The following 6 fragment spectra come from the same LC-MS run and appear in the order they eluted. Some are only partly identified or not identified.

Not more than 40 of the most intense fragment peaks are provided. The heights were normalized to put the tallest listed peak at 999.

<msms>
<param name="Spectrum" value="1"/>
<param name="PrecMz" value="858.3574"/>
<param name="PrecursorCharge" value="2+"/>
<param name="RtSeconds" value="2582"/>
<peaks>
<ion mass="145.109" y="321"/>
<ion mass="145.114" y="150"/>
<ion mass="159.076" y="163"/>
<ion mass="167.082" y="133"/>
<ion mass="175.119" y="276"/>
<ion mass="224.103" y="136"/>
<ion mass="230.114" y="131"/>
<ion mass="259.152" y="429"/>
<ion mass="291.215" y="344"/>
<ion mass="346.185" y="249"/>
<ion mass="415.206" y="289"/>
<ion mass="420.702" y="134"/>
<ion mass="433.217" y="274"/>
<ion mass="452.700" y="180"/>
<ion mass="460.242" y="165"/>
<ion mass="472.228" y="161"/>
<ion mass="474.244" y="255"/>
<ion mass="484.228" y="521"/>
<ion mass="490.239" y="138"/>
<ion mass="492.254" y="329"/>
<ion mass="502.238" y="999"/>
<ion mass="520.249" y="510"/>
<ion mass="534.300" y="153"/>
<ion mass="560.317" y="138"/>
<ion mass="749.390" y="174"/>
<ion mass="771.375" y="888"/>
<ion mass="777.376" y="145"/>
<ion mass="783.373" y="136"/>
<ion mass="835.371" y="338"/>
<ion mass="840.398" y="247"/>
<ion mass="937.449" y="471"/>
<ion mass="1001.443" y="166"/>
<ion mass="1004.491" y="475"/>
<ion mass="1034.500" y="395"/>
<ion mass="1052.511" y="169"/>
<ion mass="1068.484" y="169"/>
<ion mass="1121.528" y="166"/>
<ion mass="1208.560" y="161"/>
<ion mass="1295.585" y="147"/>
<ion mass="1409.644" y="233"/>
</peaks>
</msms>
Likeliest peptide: [iTRAQ4plex]-NSSSPPS[Phospho]PSSM[Oxidation]NQR (90%)
Bonds covered: 6 of 13
Species: Mus musculus
Ions assigned: 145.109 cleaved tag | 175.119 y1 | 259.152 b1 | 346.185 b2 | 415.206 b3-H2O | 433.217 b3 | 452.700 y8-H3PO4^2 | 492.254 a4 | 502.238 b4-H2O | 520.249 b4 | 771.375 y7-CH4SO | 783.373 b7-H3PO4 | 835.371 y7 | 1001.443 y9-H3PO4

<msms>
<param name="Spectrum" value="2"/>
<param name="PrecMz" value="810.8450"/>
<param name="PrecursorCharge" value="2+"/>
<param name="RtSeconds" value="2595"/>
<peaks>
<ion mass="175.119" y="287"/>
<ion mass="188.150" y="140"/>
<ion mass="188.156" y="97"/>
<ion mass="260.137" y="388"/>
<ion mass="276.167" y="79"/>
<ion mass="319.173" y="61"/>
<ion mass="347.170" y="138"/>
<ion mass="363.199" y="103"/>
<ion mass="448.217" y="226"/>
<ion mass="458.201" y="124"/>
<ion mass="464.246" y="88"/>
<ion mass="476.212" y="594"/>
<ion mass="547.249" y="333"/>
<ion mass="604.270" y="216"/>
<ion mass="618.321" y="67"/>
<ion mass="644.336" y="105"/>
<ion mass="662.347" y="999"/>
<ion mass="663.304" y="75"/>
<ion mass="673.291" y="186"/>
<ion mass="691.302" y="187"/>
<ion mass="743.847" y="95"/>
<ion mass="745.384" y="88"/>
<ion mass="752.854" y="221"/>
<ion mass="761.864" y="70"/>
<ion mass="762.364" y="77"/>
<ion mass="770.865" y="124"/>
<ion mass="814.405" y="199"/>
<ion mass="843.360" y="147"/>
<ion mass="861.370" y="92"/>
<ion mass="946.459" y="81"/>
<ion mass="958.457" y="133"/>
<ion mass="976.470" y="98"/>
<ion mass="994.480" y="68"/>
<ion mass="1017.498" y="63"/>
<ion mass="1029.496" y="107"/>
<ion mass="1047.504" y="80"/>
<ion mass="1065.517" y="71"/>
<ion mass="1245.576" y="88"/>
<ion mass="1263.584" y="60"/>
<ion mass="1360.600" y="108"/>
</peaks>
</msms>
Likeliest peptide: [iTRAQ4plex]-DSEAGSST[Phospho]PTTSTR (98%)
Bonds covered: 12 of 13
Species: Mus musculus
Ions assigned: 175.119 y1 | 260.137 b1 | 276.167 y2 | 319.173 a2 | 347.170 b2 | 363.199 y3 | 448.217 a3 | 458.201 b3-H2O | 464.246 y4 | 476.212 b3 | 547.249 b4 | 604.270 b5 | 644.336 y6-H2O | 662.347 y6 | 663.304 a6 | 673.291 b6-H2O | 691.302 b6 | 745.384 y7-H3PO4 | 761.864 prec-H3PO4^2 | 762.364 prec-H3PO4^2+i | 843.360 y7 | 861.370 b8-H3PO4 | 976.470 y10-H3PO4 | 1047.504 y11-H3PO4 | 1263.584 y13-H3PO4

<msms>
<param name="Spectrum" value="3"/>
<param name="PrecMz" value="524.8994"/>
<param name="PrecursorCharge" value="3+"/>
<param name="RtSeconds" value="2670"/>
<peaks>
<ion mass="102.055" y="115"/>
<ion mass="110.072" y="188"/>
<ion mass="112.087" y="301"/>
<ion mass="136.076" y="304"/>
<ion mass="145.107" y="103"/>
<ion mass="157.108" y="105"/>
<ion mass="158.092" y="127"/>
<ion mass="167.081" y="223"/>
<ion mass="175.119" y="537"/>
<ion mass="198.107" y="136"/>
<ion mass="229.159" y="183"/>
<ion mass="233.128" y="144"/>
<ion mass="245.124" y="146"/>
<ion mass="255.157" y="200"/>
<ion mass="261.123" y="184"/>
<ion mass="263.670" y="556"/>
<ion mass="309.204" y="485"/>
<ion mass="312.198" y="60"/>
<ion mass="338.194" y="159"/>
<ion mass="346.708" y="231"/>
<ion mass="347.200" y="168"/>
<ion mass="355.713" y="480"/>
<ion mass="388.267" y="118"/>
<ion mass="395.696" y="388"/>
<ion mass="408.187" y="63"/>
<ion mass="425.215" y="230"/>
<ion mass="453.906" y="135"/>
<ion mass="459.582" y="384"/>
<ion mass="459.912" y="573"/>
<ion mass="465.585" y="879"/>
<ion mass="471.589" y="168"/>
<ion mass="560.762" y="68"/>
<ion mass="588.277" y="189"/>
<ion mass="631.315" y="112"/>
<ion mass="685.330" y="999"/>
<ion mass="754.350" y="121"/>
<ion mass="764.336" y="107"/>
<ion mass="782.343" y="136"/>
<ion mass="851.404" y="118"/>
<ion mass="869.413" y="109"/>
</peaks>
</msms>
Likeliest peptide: [iTRAQ4plex]-RRS[Phospho]PS[Phospho]PYYSR (99%)
Bonds covered: 5 of 9
Ions assigned: 112.087 imm. R-NH3 | 136.076 imm. Y | 157.108 y1-H2O | 158.092 y1-NH3 | 175.119 y1 | 229.159 b2^2 | 233.128 int(PY-CO) | 245.124 y2-NH3 | 261.123 int(PY) | 263.670 b3-H3PO4^2 | 312.198 b4-H3PO4^2 | 395.696 b5-H3PO4^2 | 408.187 y3-NH3 | 425.215 y3 | 588.277 y4 | 685.330 y5 | 754.350 y6-H3PO4 | 851.404 y7-H3PO4

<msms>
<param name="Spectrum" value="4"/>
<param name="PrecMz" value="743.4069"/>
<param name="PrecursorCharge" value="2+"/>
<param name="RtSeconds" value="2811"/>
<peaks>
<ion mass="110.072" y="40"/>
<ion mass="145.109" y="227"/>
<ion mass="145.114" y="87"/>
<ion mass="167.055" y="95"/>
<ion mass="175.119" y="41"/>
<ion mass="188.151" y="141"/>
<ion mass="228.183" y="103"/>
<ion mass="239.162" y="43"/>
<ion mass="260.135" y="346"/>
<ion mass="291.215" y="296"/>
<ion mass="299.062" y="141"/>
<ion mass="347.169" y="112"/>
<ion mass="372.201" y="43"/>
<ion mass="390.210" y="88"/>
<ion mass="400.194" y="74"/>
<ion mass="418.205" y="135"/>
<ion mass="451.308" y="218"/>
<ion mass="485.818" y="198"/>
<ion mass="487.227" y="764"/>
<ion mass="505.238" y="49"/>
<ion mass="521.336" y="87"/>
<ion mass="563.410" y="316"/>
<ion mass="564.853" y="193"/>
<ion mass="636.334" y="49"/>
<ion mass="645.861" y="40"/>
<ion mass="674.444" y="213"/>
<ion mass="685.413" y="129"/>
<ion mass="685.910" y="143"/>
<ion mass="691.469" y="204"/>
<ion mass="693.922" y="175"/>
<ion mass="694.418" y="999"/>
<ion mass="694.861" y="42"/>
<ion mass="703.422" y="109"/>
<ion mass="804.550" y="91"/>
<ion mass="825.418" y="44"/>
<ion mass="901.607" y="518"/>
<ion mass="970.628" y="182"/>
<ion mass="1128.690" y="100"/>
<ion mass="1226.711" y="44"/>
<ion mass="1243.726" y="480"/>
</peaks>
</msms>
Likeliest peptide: [iTRAQ4plex]-DSAS[Phospho]PIQK[iTRAQ4plex]K[iTRAQ4plex] (99%)
Bonds covered: 8 of 8
Species: Mus musculus
Ions assigned: 145.109 cleaved tag | 260.135 b1 | 291.215 y1 | 347.169 b2 | 390.210 a3 | 400.194 b3-H2O | 418.205 b3 | 451.308 y5^2 | 485.818 y6-H3PO4^2 | 487.227 b4-H3PO4 | 521.336 y7-H3PO4^2 | 563.410 y2 | 564.853 y8-H3PO4^2 | 674.444 y3-NH3 | 691.469 y3 | 694.418 prec-H3PO4^2 | 804.550 y4 | 825.418 b7-H3PO4 | 901.607 y5 | 970.628 y6-H3PO4 | 1128.690 y8-H3PO4

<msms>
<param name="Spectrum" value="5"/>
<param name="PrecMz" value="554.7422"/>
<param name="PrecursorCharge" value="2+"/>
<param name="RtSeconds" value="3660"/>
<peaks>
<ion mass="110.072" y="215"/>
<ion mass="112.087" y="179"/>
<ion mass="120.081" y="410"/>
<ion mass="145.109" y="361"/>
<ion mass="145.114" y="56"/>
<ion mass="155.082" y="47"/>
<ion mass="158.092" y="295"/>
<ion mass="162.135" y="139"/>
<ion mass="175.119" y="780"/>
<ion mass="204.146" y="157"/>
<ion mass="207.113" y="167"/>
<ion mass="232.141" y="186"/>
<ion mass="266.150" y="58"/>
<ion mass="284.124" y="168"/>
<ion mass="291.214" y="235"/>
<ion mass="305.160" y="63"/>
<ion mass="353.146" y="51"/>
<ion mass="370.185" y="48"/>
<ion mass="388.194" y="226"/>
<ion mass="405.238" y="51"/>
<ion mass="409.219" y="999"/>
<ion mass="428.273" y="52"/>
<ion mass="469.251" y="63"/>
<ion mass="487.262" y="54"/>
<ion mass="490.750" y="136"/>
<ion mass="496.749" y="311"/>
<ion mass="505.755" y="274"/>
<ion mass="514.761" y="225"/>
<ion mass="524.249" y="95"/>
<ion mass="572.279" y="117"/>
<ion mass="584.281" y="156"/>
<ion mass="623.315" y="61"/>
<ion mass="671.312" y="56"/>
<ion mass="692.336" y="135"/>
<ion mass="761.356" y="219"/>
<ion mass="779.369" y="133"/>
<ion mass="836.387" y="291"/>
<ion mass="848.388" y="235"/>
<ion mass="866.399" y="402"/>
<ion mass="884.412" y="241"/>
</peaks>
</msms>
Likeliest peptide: [iTRAQ4plex]-SSS[Phospho]VDSFR (90%); or [iTRAQ4plex]-SS[Phospho]SVDSFR (5%)
Bonds covered: 5 of 7
Species: Mus musculus
Ions assigned (top candidate): 112.087 imm. R-NH3 | 120.081 imm. F | 145.109 cleaved tag | 158.092 y1-NH3 | 175.119 y1 | 204.146 a1 | 232.141 b1 | 305.160 y2-NH3 | 388.194 b3-H3PO4 | 409.219 y3 | 487.262 b4-H3PO4 | 505.755 prec-H3PO4^2 | 524.249 y4 | 623.315 y5 | 692.336 y6-H3PO4 | 779.369 y7-H3PO4 | 836.387 b7-H3PO4

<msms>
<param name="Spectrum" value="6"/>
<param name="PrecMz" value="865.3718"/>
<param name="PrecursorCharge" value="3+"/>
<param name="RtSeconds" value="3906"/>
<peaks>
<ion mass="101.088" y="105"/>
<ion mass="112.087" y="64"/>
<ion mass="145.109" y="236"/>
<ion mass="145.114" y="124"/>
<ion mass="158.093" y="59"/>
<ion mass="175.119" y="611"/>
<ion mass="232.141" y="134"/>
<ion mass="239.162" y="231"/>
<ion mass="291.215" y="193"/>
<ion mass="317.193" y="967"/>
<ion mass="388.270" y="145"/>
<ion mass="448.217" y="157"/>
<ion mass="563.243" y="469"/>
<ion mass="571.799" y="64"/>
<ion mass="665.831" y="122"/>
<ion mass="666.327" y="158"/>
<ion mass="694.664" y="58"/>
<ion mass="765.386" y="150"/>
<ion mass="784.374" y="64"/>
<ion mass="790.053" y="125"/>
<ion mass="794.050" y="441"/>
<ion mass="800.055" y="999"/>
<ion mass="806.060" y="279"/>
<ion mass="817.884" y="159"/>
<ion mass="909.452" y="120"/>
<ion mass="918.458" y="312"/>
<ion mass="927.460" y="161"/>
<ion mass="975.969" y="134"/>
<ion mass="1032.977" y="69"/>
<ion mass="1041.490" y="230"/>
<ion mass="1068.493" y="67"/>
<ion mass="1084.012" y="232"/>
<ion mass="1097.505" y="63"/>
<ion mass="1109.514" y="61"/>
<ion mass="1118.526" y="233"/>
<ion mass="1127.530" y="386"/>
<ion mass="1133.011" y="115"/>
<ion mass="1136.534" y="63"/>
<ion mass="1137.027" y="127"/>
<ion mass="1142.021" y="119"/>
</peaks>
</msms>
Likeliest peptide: [iTRAQ4plex]-SSEDS[Phospho]GSRK[iTRAQ4plex]GS[Phospho]SSEVFSDAAR (30%); or [iTRAQ4plex]-SSEDS[Phospho]GS[Phospho]RK[iTRAQ4plex]GSSSEVFSDAAR (25%); or [iTRAQ4plex]-SSEDSGS[Phospho]RK[iTRAQ4plex]GS[Phospho]SSEVFSDAAR (20%); or anything else (25%)
Ions assigned (top candidate): 112.087 imm. R-NH3 | 145.109 cleaved tag | 158.093 y1-NH3 | 175.119 y1 | 232.141 b1 | 317.193 y3 | 448.217 b3 | 563.243 b4 | 666.327 y6 | 765.386 y7 | 1068.493 y10 | 1133.011 y20-H3PO4^2

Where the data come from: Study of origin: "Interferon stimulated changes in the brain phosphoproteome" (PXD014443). Species sampled: Mus musculus. Urea/thiourea lysis, reduction/alkylation, trypsin digestion, 4-plex iTRAQ labelling, phosphopeptide enrichment into single, multi and non-phosphorylated pools, offline HILIC fractionation (10 fractions), DDA on Q Exactive Plus. Recorded for this sample: material: primary astrocytes; extract: singly phosphorylated peptides; fraction: 2. Enzyme: trypsin.